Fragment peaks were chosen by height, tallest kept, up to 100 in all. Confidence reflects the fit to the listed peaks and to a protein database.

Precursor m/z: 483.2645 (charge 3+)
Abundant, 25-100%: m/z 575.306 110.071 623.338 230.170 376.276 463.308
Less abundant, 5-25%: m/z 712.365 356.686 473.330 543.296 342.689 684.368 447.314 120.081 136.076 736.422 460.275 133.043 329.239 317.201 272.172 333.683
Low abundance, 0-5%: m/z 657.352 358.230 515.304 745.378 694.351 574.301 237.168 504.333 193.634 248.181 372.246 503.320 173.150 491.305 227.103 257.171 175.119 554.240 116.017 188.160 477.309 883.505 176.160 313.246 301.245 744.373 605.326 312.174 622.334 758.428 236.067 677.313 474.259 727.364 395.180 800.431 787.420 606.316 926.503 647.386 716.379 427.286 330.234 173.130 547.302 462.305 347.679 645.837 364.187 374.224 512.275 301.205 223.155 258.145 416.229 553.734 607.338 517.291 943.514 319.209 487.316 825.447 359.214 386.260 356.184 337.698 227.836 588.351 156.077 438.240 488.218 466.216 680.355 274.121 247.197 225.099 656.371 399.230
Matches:
- [TMT6plex]-VMN[Deamidated]HIC[Carbamidomethyl]SK[TMT6plex] [99%]
PTMs: a TMT 6/10/11-plex tag on the N-terminus, deamidation on N3, carbamidomethylation on C6 and a TMT 6/10/11-plex tag on K8; Chemical formula: C56[13C]8H108N14[15N]2O17S2; Precursor mass error: -0.8 ppm; Intensity explained: 65%; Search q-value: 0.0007; Species: Homo sapiens; Measured neutral mass: 1446.772 Da; Order not fixed by the main ion series: none
Peaks accounted for: 376.276 (y1) | 463.308 (y2) | 623.338 (y3) | 312.174 (y3(2+)) | 736.422 (y4) | 329.239 (b1) | 460.275 (b2) | 575.306 (b3) | 712.365 (b4) | 356.686 (b4(2+)) | 825.447 (b5) | 223.155 (y2-H2O(2+)) | 605.326 (y3-H2O) | 606.316 (y3-NH3) | 694.351 (b4-H2O) | 347.679 (b4-H2O(2+)) | 301.245 (a1) | 684.368 (a4) | 274.121 (int IC[Carbamidomethyl]) | 110.071 (H immonium) | 133.043 (C(cam) immonium) | 230.170 (cleaved tag)

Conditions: Organism(s): Homo sapiens. Sample details: material: vitreous humor. For digestion, trypsin was used. Instrument: Orbitrap Exploris 480; fragmentation: HCD.